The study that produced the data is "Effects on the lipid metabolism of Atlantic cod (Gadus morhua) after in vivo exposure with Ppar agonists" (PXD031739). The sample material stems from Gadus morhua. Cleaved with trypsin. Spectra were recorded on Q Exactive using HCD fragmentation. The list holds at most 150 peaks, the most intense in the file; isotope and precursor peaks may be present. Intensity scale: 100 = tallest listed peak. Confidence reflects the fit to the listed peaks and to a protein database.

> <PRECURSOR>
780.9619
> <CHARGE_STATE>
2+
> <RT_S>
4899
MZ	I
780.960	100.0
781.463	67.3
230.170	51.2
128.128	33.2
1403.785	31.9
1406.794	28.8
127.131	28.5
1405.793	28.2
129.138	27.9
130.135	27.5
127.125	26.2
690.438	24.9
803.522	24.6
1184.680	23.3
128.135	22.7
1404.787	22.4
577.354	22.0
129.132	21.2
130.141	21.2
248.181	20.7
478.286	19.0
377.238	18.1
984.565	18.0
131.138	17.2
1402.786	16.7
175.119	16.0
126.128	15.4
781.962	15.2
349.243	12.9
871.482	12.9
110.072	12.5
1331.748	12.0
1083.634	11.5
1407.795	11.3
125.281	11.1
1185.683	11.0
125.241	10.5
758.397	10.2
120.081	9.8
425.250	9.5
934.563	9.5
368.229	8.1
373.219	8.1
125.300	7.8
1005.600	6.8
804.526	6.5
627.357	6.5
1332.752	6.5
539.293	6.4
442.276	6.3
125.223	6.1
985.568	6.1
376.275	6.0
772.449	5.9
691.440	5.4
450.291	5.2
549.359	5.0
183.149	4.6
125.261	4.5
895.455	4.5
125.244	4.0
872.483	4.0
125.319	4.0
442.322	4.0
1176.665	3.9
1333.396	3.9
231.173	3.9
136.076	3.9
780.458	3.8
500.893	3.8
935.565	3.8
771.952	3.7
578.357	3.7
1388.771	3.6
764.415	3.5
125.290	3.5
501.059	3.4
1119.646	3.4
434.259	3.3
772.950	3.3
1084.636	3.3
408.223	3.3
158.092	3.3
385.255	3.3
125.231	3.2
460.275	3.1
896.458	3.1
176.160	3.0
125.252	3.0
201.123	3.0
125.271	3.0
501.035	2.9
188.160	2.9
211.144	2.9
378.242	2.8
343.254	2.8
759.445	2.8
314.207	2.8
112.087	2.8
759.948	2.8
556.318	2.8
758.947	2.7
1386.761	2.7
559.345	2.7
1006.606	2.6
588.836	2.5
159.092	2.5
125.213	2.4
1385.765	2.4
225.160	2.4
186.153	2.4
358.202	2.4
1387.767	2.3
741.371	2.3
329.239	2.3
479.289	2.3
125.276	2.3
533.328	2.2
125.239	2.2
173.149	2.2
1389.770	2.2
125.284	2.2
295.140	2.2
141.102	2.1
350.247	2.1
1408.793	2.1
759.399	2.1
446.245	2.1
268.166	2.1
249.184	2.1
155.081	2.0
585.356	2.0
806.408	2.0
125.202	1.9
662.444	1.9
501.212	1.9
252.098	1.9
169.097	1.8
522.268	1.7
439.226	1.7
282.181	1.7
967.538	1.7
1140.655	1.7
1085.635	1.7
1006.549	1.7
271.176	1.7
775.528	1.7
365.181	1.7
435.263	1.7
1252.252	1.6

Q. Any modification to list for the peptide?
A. Yes, the peptide bears a TMT 6/10/11-plex tag on the N-terminus.

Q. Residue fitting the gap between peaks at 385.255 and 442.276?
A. The gap equals 57.021 and corresponds to glycine (G), which has a residue mass of 57.021.

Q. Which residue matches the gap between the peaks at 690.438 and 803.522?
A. The gap equals 113.084 and corresponds to leucine or isoleucine (L/I), which has a residue mass of 113.084.

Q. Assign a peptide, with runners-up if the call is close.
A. [TMT6plex]-FTVLLMANGPLR
Confidence: 99%

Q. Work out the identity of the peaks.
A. 112.087 [immonium R-NH3]; 120.081 [immonium F]; 126.128 [tag reporter]; 127.125 [tag reporter]; 127.131 [tag reporter]; 128.128 [tag reporter]; 128.135 [tag reporter]; 129.132 [tag reporter]; 129.138 [tag reporter]; 130.135 [tag reporter]; 130.141 [tag reporter]; 131.138 [tag reporter]; 155.081 [int(GP)]; 158.092 [y_1-NH3]; 175.119 [y_1]; 183.149 [int(PL-CO)]; 201.123 [int(TV)]; 211.144 [int(PL)]; 230.170 [intact tag]; 231.173 [intact tag+i]; 268.166 [int(GPL)]; 271.176 [y_2-NH3]; 314.207 [int(TVL)]; 349.243 [a_1]; 350.247 [a_1+i]; 368.229 [y_3-NH3]; 377.238 [b_1]; 378.242 [b_1+i]; 385.255 [y_3]; 425.250 [y_4-NH3]; 442.276 [y_4]; 450.291 [a_2]; 460.275 [b_2-H2O]; 478.286 [b_2]; 479.289 [b_2+i]; 539.293 [y_5-NH3]; 549.359 [a_3]; 556.318 [y_5]; 559.345 [b_3-H2O]; 577.354 [b_3]; 578.357 [b_3+i]; 627.357 [y_6]; 662.444 [a_4]; 690.438 [b_4]; 691.440 [b_4+i]; 741.371 [y_7-NH3]; 758.397 [y_7]; 759.399 [y_7+i]; 771.952 [parent-H2O(2+)]; 772.449 [parent-NH3(2+)]; 772.950 [parent-NH3(2+)+i]; 775.528 [a_5]; 780.960 [parent(2+)]; 781.463 [parent(2+)+i]; 781.962 [parent(2+)+2i]; 803.522 [b_5]; 804.526 [b_5+i]; 871.482 [y_8]; 872.483 [y_8+i]; 934.563 [b_6]; 935.565 [b_6+i]; 967.538 [y_9-NH3]; 984.565 [y_9]; 985.568 [y_9+i]; 1005.600 [b_7]; 1006.606 [b_7+i]; 1083.634 [y_10]; 1084.636 [y_10+i]; 1085.635 [y_10+2i]; 1119.646 [b_8]; 1176.665 [b_9]; 1184.680 [y_11]; 1185.683 [y_11+i]

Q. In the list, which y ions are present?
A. y1, y3, y4, y5, y6, y7, y8, y9, y10 and y11.